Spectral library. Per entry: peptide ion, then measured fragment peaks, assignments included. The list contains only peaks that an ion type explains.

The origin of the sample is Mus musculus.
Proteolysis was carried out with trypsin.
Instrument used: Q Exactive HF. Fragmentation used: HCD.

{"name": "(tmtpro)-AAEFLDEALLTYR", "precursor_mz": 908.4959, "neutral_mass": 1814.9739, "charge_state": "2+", "peak_list": [[102.056, 23.8, "immonium E"], [120.081, 60.5, "immonium F"], [136.076, 53.1, "immonium Y"], [175.119, 100.0, "y1"], [305.214, 98.1, "intact tag"], [321.156, 18.7, "y2-NH3"], [348.258, 15.1, "a1"], [376.253, 81.6, "b1"], [439.229, 18.2, "y3"], [447.290, 16.9, "b2"], [723.405, 15.9, "b4"], [736.440, 31.0, "y6"], [836.484, 18.1, "b5"], [865.481, 86.7, "y7"], [951.512, 18.9, "b6"], [1151.593, 19.0, "b8"], [1240.661, 27.4, "y10"]]}
ID confidence: almost certain

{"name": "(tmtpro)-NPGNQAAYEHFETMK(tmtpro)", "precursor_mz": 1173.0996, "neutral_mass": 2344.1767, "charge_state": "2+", "peak_list": [[110.072, 6.8, "immonium H"], [269.125, 4.0, "int(PGN)"], [305.215, 14.0, "intact tag"], [391.263, 19.7, "a1"], [397.185, 8.4, "int(PGNQ)"], [419.258, 100.0, "b1"], [451.321, 32.4, "y1"], [468.222, 3.7, "int(PGNQA)"], [516.313, 3.8, "b2"], [539.259, 5.7, "int(PGNQAA)"], [573.334, 7.5, "b3"], [582.362, 18.4, "y2"], [659.383, 3.7, "a4"], [683.411, 28.0, "y3"], [687.377, 13.7, "b4"], [693.843, 6.4, "b10^2+"], [787.443, 4.4, "a5"], [794.444, 5.1, "y4-H2O"], [812.455, 23.5, "y4"], [815.437, 20.7, "b5"], [831.900, 3.4, "b12^2+"], [858.480, 3.8, "a6"], [869.449, 3.5, "b6-NH3"], [886.475, 19.1, "b6"], [940.485, 4.0, "b7-NH3"], [957.511, 20.4, "b7"], [959.523, 29.1, "y5"], [963.974, 20.1, "y14^2+"], [1092.580, 3.8, "a8"], [1096.583, 37.2, "y6"], [1120.577, 8.5, "b8"], [1164.589, 8.5, "parent-NH3^2+"], [1207.611, 6.0, "y7-H2O"], [1225.625, 15.1, "y7"], [1249.618, 22.5, "b9"], [1386.676, 10.1, "b10"], [1388.689, 12.4, "y8"], [1459.724, 14.4, "y9"], [1505.751, 4.0, "a11"], [1530.767, 6.6, "y10"], [1533.744, 3.4, "b11"], [1662.791, 5.5, "b12"], [1926.939, 21.3, "y14"]]}
ID confidence: almost certain